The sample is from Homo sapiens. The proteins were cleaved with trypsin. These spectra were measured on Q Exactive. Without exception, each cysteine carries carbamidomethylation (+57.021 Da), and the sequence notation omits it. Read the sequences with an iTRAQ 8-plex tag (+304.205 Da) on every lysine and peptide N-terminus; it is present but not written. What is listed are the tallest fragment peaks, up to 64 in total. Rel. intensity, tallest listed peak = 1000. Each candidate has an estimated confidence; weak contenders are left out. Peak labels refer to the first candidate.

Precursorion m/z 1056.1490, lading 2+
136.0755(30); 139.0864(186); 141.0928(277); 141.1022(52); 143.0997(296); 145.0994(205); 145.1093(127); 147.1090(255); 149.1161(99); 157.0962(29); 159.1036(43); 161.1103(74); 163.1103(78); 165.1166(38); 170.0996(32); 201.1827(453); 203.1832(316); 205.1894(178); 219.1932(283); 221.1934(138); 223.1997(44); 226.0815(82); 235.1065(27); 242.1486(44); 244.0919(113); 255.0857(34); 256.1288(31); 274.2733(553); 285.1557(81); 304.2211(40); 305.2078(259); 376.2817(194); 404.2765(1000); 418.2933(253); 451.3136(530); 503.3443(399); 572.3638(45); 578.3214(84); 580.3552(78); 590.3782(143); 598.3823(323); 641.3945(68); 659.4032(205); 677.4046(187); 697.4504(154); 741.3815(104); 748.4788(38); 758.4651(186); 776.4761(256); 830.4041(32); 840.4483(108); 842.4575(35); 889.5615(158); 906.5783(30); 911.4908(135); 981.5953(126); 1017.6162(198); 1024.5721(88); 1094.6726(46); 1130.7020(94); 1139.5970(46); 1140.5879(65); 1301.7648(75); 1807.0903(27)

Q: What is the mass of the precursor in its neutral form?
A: 2110.283 Da, calculated as (m/z − 1.00728) × 2.

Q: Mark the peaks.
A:
ion	m/z
int(LQ)	242.1486
int(LGN)	285.1557
whole tag	305.2078
a1	376.2817
b1	404.2765
y1	451.3136
b2	503.3443
b3-H2O	572.3638
b3	590.3782
y2	598.3823
b4-H2O	659.4032
b4	677.4046
y3	697.4504
a5	748.4788
b5-H2O	758.4651
b5	776.4761
b6	889.5615
y6	981.5953
b7	1017.6162
y7	1094.6726
b8	1130.7020
b10	1301.7648

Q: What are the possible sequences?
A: VVSSVLQLGNIVFK
Reliability: 99%

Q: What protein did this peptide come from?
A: Myosin-11 (MYH11, P35749), residues 349 to 362.

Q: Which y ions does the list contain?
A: y1, y2, y3, y6 and y7.

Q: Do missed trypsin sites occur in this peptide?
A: No, none.

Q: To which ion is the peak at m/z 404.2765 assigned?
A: m/z 404.2765 is assigned as b1, that is, the first residue (V), charge 1+.